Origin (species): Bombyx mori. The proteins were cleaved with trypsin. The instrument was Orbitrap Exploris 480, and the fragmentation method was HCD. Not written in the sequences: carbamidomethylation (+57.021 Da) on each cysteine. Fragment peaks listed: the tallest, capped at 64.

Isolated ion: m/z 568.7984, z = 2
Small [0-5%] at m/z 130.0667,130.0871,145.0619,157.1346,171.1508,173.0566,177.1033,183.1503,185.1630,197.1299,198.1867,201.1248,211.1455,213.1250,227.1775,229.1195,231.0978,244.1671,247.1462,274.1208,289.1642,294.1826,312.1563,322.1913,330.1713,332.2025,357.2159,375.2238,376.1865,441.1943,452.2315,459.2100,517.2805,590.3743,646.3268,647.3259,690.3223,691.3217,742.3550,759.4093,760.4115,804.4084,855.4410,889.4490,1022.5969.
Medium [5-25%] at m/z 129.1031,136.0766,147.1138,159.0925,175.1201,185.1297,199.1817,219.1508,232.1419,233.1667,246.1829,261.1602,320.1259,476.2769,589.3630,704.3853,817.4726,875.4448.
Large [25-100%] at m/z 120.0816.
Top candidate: DGFLDLTEVK
Assignment confidence: 99%
Explained intensity: 58%
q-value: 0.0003
From protein: EF-hand domain-containing protein (A0A8R1WK95)
Organism: Bombyx mori
Neutral mass: 1135.582 Da
Assigned peaks: {"imm. F": 120.08, "internal-FL-CO": 233.17, "y6": 704.39, "y7": 817.47, "y1-H2O": 129.10, "internal-FL": 261.16, "y1": 147.11, "y2": 246.18, "b3": 320.13, "y5": 589.36, "y4": 476.28, "y1-NH3": 130.09, "internal-FLD": 376.19, "b2": 173.06, "internal-LD-CO": 201.12, "internal-DLTE": 459.21, "internal-LD": 229.12, "internal-TE": 231.10, "a2": 145.06, "y3-H2O": 357.22, "y3": 375.22}